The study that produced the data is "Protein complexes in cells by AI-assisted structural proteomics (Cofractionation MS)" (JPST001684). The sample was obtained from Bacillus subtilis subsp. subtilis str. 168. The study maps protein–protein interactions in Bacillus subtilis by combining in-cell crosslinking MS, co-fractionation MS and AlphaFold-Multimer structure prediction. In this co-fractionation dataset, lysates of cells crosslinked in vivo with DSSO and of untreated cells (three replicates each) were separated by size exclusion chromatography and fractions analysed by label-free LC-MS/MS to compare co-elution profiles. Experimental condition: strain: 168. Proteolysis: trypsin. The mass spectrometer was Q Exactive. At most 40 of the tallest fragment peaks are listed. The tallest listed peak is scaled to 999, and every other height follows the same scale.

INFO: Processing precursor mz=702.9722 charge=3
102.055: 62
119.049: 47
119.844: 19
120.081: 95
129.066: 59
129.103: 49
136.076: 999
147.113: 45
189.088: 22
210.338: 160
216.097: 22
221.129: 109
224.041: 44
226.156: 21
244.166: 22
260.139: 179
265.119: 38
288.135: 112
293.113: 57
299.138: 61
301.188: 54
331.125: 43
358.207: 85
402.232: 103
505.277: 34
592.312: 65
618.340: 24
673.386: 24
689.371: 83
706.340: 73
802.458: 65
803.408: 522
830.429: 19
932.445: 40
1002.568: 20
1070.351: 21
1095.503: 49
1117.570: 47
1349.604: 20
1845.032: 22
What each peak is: 147.113: y1 +K, 244.166: y2 +P, 301.188: y3 +G, 358.207: y4 +G, 505.277: y5 +F, 592.312: y6 +S, 706.340: y7 +N, 803.408: y8 +P, 932.445: y9 +E, 1095.503: y10 +Y, 129.103: y1-H2O, 226.156: y2-H2O, 265.119: internal-YE-CO, 293.113: internal-YE, 102.055: imm. E, 120.081: imm. F, 136.076: imm. Y
Top candidate: FDDNGGGSVYYEPNSFGGPK
Confidence: very high
Modifications: none
Error: -0.9 ppm
Intensity explained: 64%
Cleavages seen: 10 of 19
Taxon: Bacillus subtilis
Residues whose order the peaks leave open: F1-Y10